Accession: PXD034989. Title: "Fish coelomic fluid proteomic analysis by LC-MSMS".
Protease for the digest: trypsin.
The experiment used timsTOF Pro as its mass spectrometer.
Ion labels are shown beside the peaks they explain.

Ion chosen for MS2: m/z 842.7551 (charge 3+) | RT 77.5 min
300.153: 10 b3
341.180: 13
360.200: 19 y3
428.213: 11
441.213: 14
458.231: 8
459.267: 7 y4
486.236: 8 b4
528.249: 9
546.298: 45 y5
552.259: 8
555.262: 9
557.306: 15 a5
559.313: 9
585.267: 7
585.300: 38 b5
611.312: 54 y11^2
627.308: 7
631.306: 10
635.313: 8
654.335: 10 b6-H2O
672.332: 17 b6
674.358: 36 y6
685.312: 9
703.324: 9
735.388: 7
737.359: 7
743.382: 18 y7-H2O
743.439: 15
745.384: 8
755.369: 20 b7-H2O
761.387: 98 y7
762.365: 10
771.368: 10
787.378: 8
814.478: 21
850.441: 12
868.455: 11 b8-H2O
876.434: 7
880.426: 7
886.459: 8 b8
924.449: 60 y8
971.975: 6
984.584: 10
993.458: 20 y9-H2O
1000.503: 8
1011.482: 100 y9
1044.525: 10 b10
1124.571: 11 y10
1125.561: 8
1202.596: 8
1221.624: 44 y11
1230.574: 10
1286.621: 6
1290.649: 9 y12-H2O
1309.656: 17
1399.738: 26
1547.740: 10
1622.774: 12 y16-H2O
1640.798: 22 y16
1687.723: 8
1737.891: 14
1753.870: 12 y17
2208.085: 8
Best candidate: GLEWVSTIGTSSSPISYSQSVQGR - 99%
Calculated mass: 2525.2398 Da
Backbone bonds with an ion: 16 of 23
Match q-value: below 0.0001
Neutral mass: 2525.243 Da
Order not fixed by the main ion series: G1-E3, G9-T10, Q22-R24
Probable co-eluting peptide: ITAPDMAAVAGAANVAIK/2 at m/z 842.46, with y8 743.439, b8 771.368, y9 814.478, y11 984.584